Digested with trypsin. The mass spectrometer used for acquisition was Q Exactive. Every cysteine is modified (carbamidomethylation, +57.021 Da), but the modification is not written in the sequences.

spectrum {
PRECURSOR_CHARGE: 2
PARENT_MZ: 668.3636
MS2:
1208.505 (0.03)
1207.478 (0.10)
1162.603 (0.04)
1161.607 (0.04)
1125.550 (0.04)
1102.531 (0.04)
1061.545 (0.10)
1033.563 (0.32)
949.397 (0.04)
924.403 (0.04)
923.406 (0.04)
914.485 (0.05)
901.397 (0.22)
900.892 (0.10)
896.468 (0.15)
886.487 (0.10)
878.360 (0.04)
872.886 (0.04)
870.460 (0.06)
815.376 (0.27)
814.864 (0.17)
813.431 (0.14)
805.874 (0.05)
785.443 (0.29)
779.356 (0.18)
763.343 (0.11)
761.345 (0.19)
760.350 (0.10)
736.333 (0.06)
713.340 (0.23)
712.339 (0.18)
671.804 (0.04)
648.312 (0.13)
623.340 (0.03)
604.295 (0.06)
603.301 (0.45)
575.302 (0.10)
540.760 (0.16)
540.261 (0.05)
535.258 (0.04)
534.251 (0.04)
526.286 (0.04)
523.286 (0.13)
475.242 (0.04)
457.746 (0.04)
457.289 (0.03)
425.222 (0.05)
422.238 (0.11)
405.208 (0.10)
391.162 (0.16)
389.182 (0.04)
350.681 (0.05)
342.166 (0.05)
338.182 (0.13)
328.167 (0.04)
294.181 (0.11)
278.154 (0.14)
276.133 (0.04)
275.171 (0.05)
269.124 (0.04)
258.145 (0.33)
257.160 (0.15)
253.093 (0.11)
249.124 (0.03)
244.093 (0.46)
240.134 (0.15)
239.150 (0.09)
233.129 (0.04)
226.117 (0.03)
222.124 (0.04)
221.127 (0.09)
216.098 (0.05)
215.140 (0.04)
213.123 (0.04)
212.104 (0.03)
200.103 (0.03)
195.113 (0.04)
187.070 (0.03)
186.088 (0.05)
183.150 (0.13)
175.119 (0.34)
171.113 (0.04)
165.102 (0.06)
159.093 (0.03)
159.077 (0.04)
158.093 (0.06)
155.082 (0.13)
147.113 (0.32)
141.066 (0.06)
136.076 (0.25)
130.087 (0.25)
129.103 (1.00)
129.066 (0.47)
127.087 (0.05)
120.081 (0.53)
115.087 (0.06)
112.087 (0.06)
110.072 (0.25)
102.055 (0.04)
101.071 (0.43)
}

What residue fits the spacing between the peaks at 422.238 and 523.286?
Gap 101.048: threonine (T), residue mass 101.048.

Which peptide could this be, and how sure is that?
FRGNQPITFQK
Confidence: 99%

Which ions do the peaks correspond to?
101.07 = immonium Q, 112.09 = immonium R-NH3, 120.08 = immonium F, 129.10 = y1-H2O, 130.09 = y1-NH3, 147.11 = y1, 257.16 = y2-H2O, 258.15 = y2-NH3, 275.17 = y2, 342.17 = b6-NH3^2+, 350.68 = b6^2+, 405.21 = y3-NH3, 422.24 = y3, 457.75 = b8^2+, 475.24 = b4, 523.29 = y4, 575.30 = a5, 603.30 = b5, 785.44 = a7, 813.43 = b7, 886.49 = a8, 896.47 = b8-H2O, 914.49 = b8, 1033.56 = a9, 1061.55 = b9

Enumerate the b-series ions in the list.
b4, b5, b6, b7, b8 and b9.

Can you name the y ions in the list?
y1, y2, y3 and y4.